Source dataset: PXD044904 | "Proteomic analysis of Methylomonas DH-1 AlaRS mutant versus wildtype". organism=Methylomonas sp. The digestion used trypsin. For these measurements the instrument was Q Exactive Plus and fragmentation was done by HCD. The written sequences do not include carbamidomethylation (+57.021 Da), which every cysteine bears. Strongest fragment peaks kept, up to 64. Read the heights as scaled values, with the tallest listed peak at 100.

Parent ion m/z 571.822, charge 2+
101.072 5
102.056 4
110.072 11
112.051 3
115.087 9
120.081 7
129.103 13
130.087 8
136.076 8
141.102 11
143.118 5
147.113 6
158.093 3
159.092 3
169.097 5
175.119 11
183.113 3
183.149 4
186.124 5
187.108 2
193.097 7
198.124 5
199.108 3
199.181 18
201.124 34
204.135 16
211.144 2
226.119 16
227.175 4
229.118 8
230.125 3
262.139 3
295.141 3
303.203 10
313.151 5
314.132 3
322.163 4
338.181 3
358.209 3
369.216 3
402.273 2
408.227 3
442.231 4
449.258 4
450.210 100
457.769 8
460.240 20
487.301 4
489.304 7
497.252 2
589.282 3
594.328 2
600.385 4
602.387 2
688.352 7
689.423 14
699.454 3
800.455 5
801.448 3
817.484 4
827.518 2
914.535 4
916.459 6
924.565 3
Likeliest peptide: LLDIVEPTDK - almost certain
PTMs: none; Theoretical neutral mass: 1141.6231 Da; Explained intensity: 19%; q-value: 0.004; Source protein: Small ribosomal subunit protein uS10 (rpsJ, A0A177LUR7); Location: 73-82
Peak identities:
147.113 y1
262.139 y2
460.240 y4
589.282 y5
688.352 y6
916.459 y8
227.175 b2
129.103 y1-H2O
130.087 y1-NH3
442.231 y4-H2O
199.181 a2
102.056 imm E